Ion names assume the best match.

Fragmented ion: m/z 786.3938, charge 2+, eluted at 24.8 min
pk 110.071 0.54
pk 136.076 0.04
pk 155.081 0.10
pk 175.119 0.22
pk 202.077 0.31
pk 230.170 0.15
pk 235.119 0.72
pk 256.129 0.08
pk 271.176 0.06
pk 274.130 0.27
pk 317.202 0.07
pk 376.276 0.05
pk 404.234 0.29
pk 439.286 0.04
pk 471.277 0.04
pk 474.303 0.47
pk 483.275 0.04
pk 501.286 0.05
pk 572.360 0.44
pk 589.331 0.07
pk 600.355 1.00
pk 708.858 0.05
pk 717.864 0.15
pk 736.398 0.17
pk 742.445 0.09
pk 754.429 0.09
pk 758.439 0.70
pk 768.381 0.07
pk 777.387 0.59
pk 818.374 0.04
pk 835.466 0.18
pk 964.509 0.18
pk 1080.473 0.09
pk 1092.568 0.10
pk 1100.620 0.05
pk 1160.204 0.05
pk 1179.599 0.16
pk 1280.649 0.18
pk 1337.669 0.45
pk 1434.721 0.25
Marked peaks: 175.12 = y1, 474.30 = y4, 589.33 = y5, 736.40 = y6, 835.47 = y7, 964.51 = y8, 1092.57 = y9, 1179.60 = y10, 1280.65 = y11, 1337.67 = y12, 1434.72 = y13, 717.86 = y13^2+, 235.12 = b2, 271.18 = y2-NH3, 708.86 = y13-H2O^2+, 274.13 = b3-H2O, 818.37 = b8-H2O, 1080.47 = b10-H2O, 777.39 = precursor-H2O^2+, 155.08 = int PG, 256.13 = int PGT, 110.07 = imm H
What it could be: {"HPGTSQEVFDSVIR": "99%"}
Mods: none | Elemental formula: C68H106N20O23 | Monoisotopic mass: 1570.7740 Da | Precursor error: -0.6 ppm | Explained intensity: 59% | Bond coverage: 11 of 13 | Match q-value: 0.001 | Source protein: 3-hydroxyacyl-CoA dehydrogenase (EU348_03945, A0A411DJ02) | Measured neutral mass: 1570.773 Da

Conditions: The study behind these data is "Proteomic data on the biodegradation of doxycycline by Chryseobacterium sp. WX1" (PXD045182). Biological source: Chryseobacterium sp. P567. Enzyme used for proteolysis: trypsin. The spectra come from Orbitrap Exploris 480, and fragmentation was by HCD.